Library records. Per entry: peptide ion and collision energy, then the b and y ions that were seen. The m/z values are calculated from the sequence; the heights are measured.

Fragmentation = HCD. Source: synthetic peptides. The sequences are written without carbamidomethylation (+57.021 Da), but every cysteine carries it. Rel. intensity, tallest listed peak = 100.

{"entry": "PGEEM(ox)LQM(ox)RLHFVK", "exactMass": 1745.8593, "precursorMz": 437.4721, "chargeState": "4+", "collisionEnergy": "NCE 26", "ions": [[147.113, 42.0, "y_1"], [155.081, 16.0, "b_2"], [197.128, 6.0, "y_3++"], [246.181, 16.0, "y_2"], [284.124, 22.0, "b_3"], [358.867, 5.0, "y_8+++"], [393.250, 29.0, "y_3"], [396.562, 5.0, "y_9+++"], [413.167, 76.0, "b_4"], [445.574, 6.0, "y_10+++"], [452.213, 5.0, "b_11+++"], [473.768, 65.0, "y_7++"], [501.236, 7.0, "b_12+++"], [537.797, 100.0, "y_8++"], [550.609, 27.0, "y_13+++"], [560.202, 67.0, "b_5"], [594.340, 49.0, "y_9++"], [609.286, 6.0, "b_10++"], [667.857, 15.0, "y_10++"], [673.286, 8.0, "b_6"], [677.816, 15.0, "b_11++"], [732.379, 39.0, "y_11++"]]}

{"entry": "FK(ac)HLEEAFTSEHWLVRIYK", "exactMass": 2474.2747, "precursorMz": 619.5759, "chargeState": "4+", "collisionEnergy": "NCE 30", "ions": [[147.113, 12.0, "y_1"], [318.181, 6.0, "b_2"], [349.187, 25.0, "b_5++"], [413.708, 41.0, "b_6++"], [449.227, 26.0, "b_7++"], [455.240, 25.0, "b_3"], [477.930, 15.0, "y_11+++"], [522.761, 4.0, "b_8++"], [526.952, 11.0, "y_12+++"], [550.631, 5.0, "y_13+++"], [557.830, 15.0, "y_8++"], [568.324, 6.0, "b_4"], [622.351, 13.0, "y_9++"], [665.867, 37.0, "y_10++"], [678.430, 9.0, "y_5"], [697.367, 16.0, "b_5"], [716.391, 100.0, "y_11++"], [720.041, 20.0, "y_17+++"], [776.743, 4.0, "y_18+++"], [777.064, 18.0, "b_18+++"], [789.925, 71.0, "y_12++"], [791.514, 13.0, "y_6"], [825.444, 34.0, "y_13++"], [826.409, 24.0, "b_6"], [889.965, 25.0, "y_14++"], [897.446, 31.0, "b_7"], [954.486, 10.0, "y_15++"], [977.593, 16.0, "y_7"]]}

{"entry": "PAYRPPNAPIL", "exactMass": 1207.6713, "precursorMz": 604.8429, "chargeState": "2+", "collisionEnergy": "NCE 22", "ions": [[132.102, 2.0, "y_1"], [169.097, 11.0, "b_2"], [332.160, 3.0, "b_3"], [342.239, 35.0, "y_3"], [413.276, 6.0, "y_4"], [434.227, 16.0, "b_8++"], [482.754, 42.0, "b_9++"], [488.262, 23.0, "b_4"], [539.296, 100.0, "b_10++"], [721.424, 20.0, "y_7"], [796.410, 7.0, "b_7"], [867.447, 46.0, "b_8"], [877.525, 3.0, "y_8"], [1040.589, 13.0, "y_9"], [1077.584, 4.0, "b_10"], [1111.626, 5.0, "y_10"]]}

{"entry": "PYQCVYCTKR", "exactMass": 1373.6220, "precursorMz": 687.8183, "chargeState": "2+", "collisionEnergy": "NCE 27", "ions": [[175.119, 31.0, "y_1"], [261.123, 54.0, "b_2"], [389.182, 57.0, "b_3"], [557.760, 62.0, "y_8++"], [564.292, 30.0, "y_4"], [639.292, 73.0, "y_9++"], [648.281, 13.0, "b_5"], [727.356, 68.0, "y_5"], [826.424, 45.0, "y_6"], [986.455, 100.0, "y_7"], [1114.513, 85.0, "y_8"], [1277.577, 27.0, "y_9"]]}

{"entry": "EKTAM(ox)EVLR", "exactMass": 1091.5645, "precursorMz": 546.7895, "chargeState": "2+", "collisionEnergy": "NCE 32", "ions": [[175.119, 32.2, "y_1"], [258.145, 25.3, "b_2"], [288.203, 17.2, "y_2"], [359.193, 14.9, "b_3"], [387.271, 18.4, "y_3"], [430.230, 2.3, "b_4"], [482.268, 27.6, "y_8++"], [516.314, 35.6, "y_4"], [663.349, 29.9, "y_5"], [734.387, 44.8, "y_6"], [835.434, 100.0, "y_7"], [918.460, 2.3, "b_8"]]}

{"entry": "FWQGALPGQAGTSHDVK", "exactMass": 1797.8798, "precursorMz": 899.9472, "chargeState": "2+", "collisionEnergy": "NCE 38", "ions": [[147.113, 8.0, "y_1"], [246.181, 9.0, "y_2"], [334.155, 38.0, "b_2"], [361.208, 8.0, "y_3"], [462.214, 9.0, "b_3"], [498.267, 16.0, "y_4"], [500.246, 2.0, "y_10++"], [519.235, 11.0, "b_4"], [548.773, 3.0, "y_11++"], [585.299, 15.0, "y_5"], [590.272, 6.0, "b_5"], [686.347, 11.0, "y_6"], [743.368, 16.0, "y_7"], [814.405, 19.0, "y_8"], [999.485, 13.0, "y_10"], [1096.538, 100.0, "y_11"], [1209.622, 11.0, "y_12"], [1280.659, 2.0, "y_13"], [1337.681, 13.0, "y_14"]]}

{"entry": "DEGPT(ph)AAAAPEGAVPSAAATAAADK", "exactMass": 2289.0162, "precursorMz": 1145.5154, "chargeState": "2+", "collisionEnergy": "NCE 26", "ions": [[147.113, 2.0, "y_1"], [404.214, 2.0, "y_4"], [475.251, 3.0, "y_5"], [576.299, 2.0, "y_6"], [647.336, 4.0, "y_7"], [651.202, 7.0, "b_6"], [718.373, 4.0, "y_8"], [722.239, 9.0, "b_7"], [793.276, 10.0, "b_8"], [864.313, 22.0, "b_9"], [973.495, 49.0, "y_11"], [994.970, 3.0, "y_22++"], [1023.481, 4.0, "y_23++"], [1072.563, 7.0, "y_12"], [1200.622, 7.0, "y_14"], [1317.536, 8.0, "b_14"], [1426.717, 100.0, "y_16"], [1497.754, 21.0, "y_17"], [1568.792, 14.0, "y_18"], [1639.829, 10.0, "y_19"], [1710.866, 3.0, "y_20"]]}

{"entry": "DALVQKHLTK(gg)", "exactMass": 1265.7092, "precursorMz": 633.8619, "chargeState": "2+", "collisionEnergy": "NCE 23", "ions": [[187.071, 17.0, "b_2"], [261.156, 93.0, "y_1"], [300.155, 97.0, "b_3"], [362.203, 86.0, "y_2"], [399.224, 50.0, "b_4"], [475.287, 31.0, "y_3"], [484.288, 65.0, "y_7++"], [527.282, 17.0, "b_5"], [540.830, 72.0, "y_8++"], [576.348, 61.0, "y_9++"], [612.346, 51.0, "y_4"], [655.377, 10.0, "b_6"], [740.441, 49.0, "y_5"], [792.436, 12.0, "b_7"], [868.500, 100.0, "y_6"], [905.520, 74.0, "b_8"], [967.568, 61.0, "y_7"], [1006.568, 75.0, "b_9"], [1080.652, 9.0, "y_8"]]}